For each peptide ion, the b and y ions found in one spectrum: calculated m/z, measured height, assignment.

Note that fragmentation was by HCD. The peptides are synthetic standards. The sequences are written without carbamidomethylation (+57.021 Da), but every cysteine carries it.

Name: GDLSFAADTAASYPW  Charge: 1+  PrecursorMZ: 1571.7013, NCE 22
    (302.150 16) = y2
    (465.213 5) = y3
    (694.320 5) = y6
    (777.341 5) = b8
    (878.389 23) = b9
    (949.426 37) = b10
    (1020.463 58) = b11
    (1107.495 40) = b12
    (1199.537 5) = y11
    (1270.559 100) = b13

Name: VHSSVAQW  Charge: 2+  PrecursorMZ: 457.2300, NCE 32
    (205.097 100) = y1
    (206.103 8) = b4(2+)
    (237.135 78) = b2
    (291.156 3) = b6(2+)
    (324.167 28) = b3
    (333.156 5) = y2
    (411.199 37) = b4
    (510.267 73) = b5
    (581.304 74) = b6
    (709.363 29) = b7

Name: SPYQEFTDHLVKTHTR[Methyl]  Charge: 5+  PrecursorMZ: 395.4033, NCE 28
    (185.092 58) = b2
    (189.135 36) = y1
    (214.124 21) = y3(2+)
    (264.648 40) = y4(2+)
    (290.182 51) = y2
    (328.696 35) = y5(2+)
    (335.870 84) = y8(3+)
    (348.155 41) = b3
    (374.212 22) = y9(3+)
    (378.230 15) = y6(2+)
    (407.895 100) = y10(3+)
    (427.241 64) = y3
    (434.772 20) = y7(2+)
    (456.918 17) = y11(3+)
    (476.214 50) = b4
    (503.301 61) = y8(2+)
    (528.289 67) = y4
    (560.815 22) = y9(2+)
    (605.257 17) = b5
    (611.339 46) = y10(2+)
    (656.384 43) = y5
    (684.873 17) = y11(2+)
    (755.452 48) = y6
    (868.536 13) = y7

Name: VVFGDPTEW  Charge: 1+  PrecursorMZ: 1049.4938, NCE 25
    (199.144 6) = b2
    (205.097 1) = y1
    (334.140 5) = y2
    (346.213 2) = b3
    (435.187 2) = y3
    (518.261 16) = b5
    (532.240 100) = y4
    (615.314 2) = b6
    (647.267 25) = y5
    (704.289 7) = y6
    (716.361 10) = b7
    (845.404 32) = b8
    (851.357 23) = y7
    (950.425 2) = y8

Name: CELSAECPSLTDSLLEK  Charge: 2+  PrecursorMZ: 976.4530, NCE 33
    (147.113 8) = y1
    (276.155 6) = y2
    (290.081 100) = b2
    (389.239 8) = y3
    (403.165 49) = b3
    (490.197 13) = b4
    (502.324 6) = y4
    (561.234 7) = b5
    (589.356 20) = y5
    (690.276 5) = b6
    (704.383 13) = y6
    (805.430 16) = y7
    (850.307 3) = b7
    (918.514 8) = y8
    (1005.546 5) = y9
    (1102.599 69) = y10
    (1262.630 33) = y11
    (1391.672 20) = y12
    (1462.709 17) = y13
    (1549.741 20) = y14
    (1662.825 6) = y15

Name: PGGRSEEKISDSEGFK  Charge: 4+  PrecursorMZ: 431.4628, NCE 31
    (147.113 100) = y1
    (155.081 9) = b2
    (184.606 3) = b4(2+)
    (292.643 4) = b6(2+)
    (294.181 14) = y2
    (318.838 15) = b9(3+)
    (347.849 7) = b10(3+)
    (351.203 60) = y3
    (357.164 17) = b7(2+)
    (386.191 15) = b11(3+)
    (421.212 56) = b8(2+)
    (455.236 5) = b5
    (458.216 8) = b13(3+)
    (477.223 13) = b14(3+)
    (477.754 15) = b9(2+)
    (480.245 22) = y4
    (521.270 21) = b10(2+)
    (542.597 93) = y15(3+)
    (567.277 54) = y5
    (570.283 10) = y10(2+)
    (578.783 9) = b11(2+)
    (584.279 9) = b6
    (682.304 32) = y6
    (713.321 28) = b7
    (715.331 22) = b14(2+)
    (769.336 80) = y7
    (841.416 11) = b8
    (882.420 16) = y8

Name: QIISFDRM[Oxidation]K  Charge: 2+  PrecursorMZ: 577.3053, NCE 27
    (147.113 6) = y1
    (242.150 54) = b2
    (294.148 3) = y2
    (355.234 12) = b3
    (356.676 2) = y5(2+)
    (400.192 21) = y6(2+)
    (442.266 2) = b4
    (450.249 23) = y3
    (456.734 30) = y7(2+)
    (504.253 11) = b8(2+)
    (513.276 11) = y8(2+)
    (565.276 14) = y4
    (704.361 3) = b6
    (712.345 21) = y5
    (799.377 74) = y6
    (860.462 2) = b7
    (912.461 100) = y7
    (1007.498 2) = b8
    (1025.545 5) = y8